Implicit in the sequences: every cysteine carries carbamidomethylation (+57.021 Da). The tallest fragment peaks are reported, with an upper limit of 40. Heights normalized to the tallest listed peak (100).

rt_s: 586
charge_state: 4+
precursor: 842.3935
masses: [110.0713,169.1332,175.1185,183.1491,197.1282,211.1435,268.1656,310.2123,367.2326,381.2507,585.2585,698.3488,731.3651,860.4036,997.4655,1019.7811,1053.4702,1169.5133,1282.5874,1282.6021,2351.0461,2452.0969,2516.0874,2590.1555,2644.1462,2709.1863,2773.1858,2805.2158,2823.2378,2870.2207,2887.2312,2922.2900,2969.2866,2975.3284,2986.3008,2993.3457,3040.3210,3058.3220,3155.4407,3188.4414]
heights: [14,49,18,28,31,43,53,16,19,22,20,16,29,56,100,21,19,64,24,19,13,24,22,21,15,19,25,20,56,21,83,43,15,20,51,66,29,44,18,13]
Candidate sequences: {"LPVAVNEQTGNGERDEM[Oxidation]DLLGDHEENLAER": 0.90}
Molecular formula: C137H220N42O55S; Monoisotopic mass: 3365.5430 Da; Mass error: +0.6 ppm; Matched intensity: 88%; Backbone bonds with an ion: 14 of 29; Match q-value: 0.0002; Measured neutral mass: 3365.545 Da; Order not shown by the fragments: L1-P2, T9-D18, G21-D22, E25-E29
Fragment annotation: immonium H = 110.0713, int. PV-CO = 169.1332, y1 = 175.1185, a2 = 183.1491, int. PV = 197.1282, b2 = 211.1435, int. PVA = 268.1656, b3 = 310.2123, int. PVAV = 367.2326, b4 = 381.2507, y10++ = 585.2585, y12++ = 698.3488, y6 = 731.3651, y7 = 860.4036, y8 = 997.4655, y27+++ = 1019.7811, y10 = 1169.5133, y11 = 1282.6021, y21-CH4SO = 2351.0461, y22-CH4SO = 2452.0969, y22 = 2516.0874, y23 = 2644.1462, y24-CH4SO = 2709.1863, y24 = 2773.1858, y25-CH4SO = 2823.2378, y25-NH3 = 2870.2207, y25 = 2887.2312, y26-CH4SO = 2922.2900, y26-NH3 = 2969.2866, b27-NH3 = 2975.3284, y26 = 2986.3008, y27-CH4SO = 2993.3457, y27-NH3 = 3040.3210

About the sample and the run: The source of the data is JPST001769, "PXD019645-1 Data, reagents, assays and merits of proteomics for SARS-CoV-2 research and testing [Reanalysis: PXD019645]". Peptides were produced with trypsin as the protease. The mass spectrometer used for acquisition was Orbitrap Fusion Lumos.